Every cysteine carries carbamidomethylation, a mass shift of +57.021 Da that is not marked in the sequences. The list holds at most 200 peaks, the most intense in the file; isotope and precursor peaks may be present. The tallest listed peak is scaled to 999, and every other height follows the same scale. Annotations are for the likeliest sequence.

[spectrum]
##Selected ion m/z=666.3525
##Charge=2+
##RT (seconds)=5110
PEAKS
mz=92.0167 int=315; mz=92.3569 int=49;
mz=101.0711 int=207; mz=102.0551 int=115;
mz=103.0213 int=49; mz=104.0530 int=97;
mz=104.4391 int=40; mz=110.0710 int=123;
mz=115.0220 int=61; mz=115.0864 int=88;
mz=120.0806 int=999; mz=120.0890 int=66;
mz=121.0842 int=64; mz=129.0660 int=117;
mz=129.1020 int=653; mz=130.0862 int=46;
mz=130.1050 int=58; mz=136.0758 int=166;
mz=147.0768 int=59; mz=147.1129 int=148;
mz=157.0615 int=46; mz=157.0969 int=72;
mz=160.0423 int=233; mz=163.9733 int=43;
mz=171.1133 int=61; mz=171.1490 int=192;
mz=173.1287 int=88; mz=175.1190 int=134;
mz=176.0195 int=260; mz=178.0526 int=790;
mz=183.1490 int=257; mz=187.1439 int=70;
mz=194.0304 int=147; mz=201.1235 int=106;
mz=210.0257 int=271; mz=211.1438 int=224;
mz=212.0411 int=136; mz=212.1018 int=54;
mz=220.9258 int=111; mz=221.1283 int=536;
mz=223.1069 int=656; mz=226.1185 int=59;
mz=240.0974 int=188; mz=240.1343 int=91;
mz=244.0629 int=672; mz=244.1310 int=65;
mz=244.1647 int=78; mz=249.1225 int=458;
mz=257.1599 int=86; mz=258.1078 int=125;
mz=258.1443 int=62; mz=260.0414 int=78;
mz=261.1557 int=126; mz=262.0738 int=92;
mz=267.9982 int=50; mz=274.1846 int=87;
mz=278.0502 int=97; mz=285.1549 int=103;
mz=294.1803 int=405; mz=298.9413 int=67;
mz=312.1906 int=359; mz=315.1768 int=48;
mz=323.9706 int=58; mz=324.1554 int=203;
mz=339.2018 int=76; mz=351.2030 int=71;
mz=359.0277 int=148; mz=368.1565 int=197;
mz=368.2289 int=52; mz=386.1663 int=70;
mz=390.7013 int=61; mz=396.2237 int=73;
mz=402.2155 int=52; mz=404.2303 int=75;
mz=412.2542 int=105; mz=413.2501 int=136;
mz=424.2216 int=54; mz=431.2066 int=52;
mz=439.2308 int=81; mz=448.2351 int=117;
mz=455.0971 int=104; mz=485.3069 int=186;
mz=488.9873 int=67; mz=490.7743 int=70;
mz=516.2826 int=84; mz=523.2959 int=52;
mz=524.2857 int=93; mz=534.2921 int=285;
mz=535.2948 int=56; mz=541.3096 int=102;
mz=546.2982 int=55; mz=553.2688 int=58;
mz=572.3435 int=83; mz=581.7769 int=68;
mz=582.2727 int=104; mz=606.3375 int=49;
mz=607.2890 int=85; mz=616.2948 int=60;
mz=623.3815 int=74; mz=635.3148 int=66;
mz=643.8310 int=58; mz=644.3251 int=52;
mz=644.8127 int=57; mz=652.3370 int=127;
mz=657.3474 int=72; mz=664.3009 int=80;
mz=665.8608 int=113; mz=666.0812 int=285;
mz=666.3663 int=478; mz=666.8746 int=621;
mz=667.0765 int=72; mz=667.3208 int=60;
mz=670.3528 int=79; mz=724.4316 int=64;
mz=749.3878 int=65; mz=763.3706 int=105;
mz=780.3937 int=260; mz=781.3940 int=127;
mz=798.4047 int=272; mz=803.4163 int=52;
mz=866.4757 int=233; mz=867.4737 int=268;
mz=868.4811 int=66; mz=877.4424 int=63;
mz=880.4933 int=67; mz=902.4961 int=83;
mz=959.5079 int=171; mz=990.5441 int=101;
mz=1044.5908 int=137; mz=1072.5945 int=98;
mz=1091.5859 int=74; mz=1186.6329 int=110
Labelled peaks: y2 at 223.11, y3 at 324.16, y5 at 534.29, b2 at 258.11, b3 at 386.17, b6 at 670.35, b7 at 798.40, b8^2 at 448.24, y5-H2O at 516.28, b2-H2O at 240.10, b3-H2O at 368.16, b5-H2O at 553.27, b6-H2O at 652.34, b7-H2O at 780.39, b7-H2O^2 at 390.70, b8-H2O^2 at 439.23, b9-H2O at 990.54, b10-H2O at 1091.59, b10-H2O^2 at 546.30, a1 at 102.06, precursor-H2O^2 at 657.35, int GVQ at 285.15, int PLT-H2O at 294.18, int PLT at 312.19, int QPL at 339.20, int QKGV at 413.25, imm Q at 101.07, imm F at 120.08, imm F 13C at 121.08, y5 13C at 535.29, b7-H2O 13C at 781.39
Top candidate: EQQKGVQPLTFG [0.99]
Modifications: none
Elemental formula: C59H94N16O19
Monoisotopic mass: 1330.6881 Da
Precursor error: +1.7 ppm
Cleavages seen: 7 of 11
Species: Homo sapiens
Observed mass: 1330.690 Da
Residues whose order the peaks leave open: E1-Q2, K4-V6, F11-G12

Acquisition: Species in the dataset: Homo sapiens and Mus musculus. Digestion of the proteins employed trypsin. Instrument | Q Exactive.